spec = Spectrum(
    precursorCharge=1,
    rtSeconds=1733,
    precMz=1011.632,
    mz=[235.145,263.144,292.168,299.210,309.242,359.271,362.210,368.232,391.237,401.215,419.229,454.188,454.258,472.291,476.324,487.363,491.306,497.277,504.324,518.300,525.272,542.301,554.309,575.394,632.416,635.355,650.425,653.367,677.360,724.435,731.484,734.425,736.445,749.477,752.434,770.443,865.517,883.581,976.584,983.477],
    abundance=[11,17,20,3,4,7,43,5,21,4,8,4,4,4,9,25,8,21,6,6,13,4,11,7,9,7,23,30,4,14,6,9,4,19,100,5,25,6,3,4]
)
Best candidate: VYVYKVLK
How sure: 99%
Chemical formula: C51H82N10O11 | Calculated monoisotopic mass: 1010.6165 Da | Cleavages seen: 6 of 7 | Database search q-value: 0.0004 | Neutral mass: 1010.625 Da | Order not fixed by the main ion series: V1-Y2
Fragment annotation:
| m/z | ion |
|---|---|
| 235.145 | a2 |
| 263.144 | b2 |
| 292.168 | internal-YK |
| 359.271 | y3 |
| 362.210 | b3 |
| 391.237 | internal-VYK |
| 487.363 | y4 |
| 497.277 | a4 |
| 504.324 | internal-YKVL |
| 525.272 | b4 |
| 635.355 | b5-H2O |
| 650.425 | y5 |
| 653.367 | b5 |
| 724.435 | a6 |
| 734.425 | b6-H2O |
| 749.477 | y6 |
| 752.434 | b6 |
| 865.517 | b7 |

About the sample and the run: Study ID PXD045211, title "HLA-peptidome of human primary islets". The sample originates from Homo sapiens. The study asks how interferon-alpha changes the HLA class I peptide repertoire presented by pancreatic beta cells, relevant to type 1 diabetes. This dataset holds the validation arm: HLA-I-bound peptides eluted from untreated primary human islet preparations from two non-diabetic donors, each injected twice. Sample details: material: pancreatic islets; clinical group: non-diabetic donor; treatment: none (untreated); extract: HLA class I-bound peptides (W6/32 immunoprecipitation). Enzyme: none (no digestion step). Instrument | timsTOF SCP.